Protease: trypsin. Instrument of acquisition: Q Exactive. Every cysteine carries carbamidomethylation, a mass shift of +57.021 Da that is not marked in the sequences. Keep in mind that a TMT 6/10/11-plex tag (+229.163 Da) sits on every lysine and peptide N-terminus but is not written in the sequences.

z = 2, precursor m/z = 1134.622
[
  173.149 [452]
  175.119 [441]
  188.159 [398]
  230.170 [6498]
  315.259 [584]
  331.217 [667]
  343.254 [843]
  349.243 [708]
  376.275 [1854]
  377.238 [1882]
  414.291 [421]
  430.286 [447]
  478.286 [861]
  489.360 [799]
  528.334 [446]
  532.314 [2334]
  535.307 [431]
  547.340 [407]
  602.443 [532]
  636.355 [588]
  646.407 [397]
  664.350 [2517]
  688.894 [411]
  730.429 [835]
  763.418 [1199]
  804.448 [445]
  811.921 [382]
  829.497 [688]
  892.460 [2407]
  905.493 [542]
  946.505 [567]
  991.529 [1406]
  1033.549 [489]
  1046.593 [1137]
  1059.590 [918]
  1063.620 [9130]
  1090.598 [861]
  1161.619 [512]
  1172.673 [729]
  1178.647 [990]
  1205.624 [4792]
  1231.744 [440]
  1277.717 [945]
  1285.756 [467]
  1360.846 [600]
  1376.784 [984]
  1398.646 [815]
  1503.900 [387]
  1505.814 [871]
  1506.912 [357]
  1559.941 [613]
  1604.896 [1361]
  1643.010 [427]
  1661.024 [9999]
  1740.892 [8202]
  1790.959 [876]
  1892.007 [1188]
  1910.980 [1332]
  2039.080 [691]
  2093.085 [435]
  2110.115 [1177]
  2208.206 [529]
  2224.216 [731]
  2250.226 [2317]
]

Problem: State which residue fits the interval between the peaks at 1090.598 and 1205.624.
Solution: Spacing 115.026 -> aspartate (D), residue mass 115.027.

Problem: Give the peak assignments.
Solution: whole tag 230.170, a1 349.243, y1 376.275, b1 377.238, b2 478.286, y8^2 532.314, b3 535.307, y3 547.340, a4 636.355, y4 646.407, b4 664.350, y11^2 688.894, b5 763.418, b13^2 811.921, b6 892.460, y16^2 946.505, b7 991.529, y8-17 1046.593, y8 1063.620, b8 1090.598, y9-17 1161.619, y9 1178.647, b9 1205.624, y10 1277.717, y11 1376.784, y12 1505.814, y13 1604.896, y15 1790.959, y16 1892.007

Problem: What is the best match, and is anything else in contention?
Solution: FTGEVEVVDGGFRVNGK
Match probability: 99%
Competing matches: none found

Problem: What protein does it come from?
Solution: Glyceraldehyde-3-phosphate dehydrogenase (gapA, P0A038), residues 54 to 70; it is shared, with other genes numbering 10.

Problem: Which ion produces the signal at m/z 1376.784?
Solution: The peak at m/z 1376.784 is assigned to y11, which represents the last 11 residues (VVDGGFRVNGK), charge 1+.